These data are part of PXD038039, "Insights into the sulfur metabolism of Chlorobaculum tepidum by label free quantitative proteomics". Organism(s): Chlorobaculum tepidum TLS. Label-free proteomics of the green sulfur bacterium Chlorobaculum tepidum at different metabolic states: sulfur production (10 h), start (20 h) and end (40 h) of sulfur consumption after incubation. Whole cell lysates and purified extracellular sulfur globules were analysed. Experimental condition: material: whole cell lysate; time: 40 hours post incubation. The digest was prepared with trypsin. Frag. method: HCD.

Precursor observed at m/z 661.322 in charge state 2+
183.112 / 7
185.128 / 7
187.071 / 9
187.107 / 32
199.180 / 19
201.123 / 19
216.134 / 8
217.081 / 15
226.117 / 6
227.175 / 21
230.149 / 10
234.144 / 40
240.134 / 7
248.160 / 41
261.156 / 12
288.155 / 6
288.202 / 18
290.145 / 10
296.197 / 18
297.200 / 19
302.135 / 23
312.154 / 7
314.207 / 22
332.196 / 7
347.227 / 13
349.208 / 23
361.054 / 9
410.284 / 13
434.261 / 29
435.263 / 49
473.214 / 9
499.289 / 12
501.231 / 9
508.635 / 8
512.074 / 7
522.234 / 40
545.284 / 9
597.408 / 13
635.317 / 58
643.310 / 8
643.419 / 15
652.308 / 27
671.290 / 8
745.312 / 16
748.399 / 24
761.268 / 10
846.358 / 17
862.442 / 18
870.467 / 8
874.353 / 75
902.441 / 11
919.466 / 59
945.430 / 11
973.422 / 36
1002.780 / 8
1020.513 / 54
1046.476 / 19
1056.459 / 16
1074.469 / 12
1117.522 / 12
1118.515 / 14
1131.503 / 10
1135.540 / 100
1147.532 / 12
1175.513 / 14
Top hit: SVDTGNIITMDR
Estimated confidence: 99%
Next best: none found
Theoretical neutral mass: 1320.6344 Da; Explained intensity: 36%; Bonds covered: 9 of 11; Protein match: Methionyl-tRNA formyltransferase (fmt, Q8KCG8); Species: Chlorobaculum tepidum
Matched peaks:
- 187.11: b2
- 290.15: y2
- 302.14: b3
- 522.23: y4
- 635.32: y5
- 748.40: y6
- 862.44: y7
- 902.44: y8-NH3
- 919.47: y8
- 1020.51: y9
- 1117.52: y10-H2O
- 1118.52: y10-NH3
- 1135.54: y10
- 1147.53: b11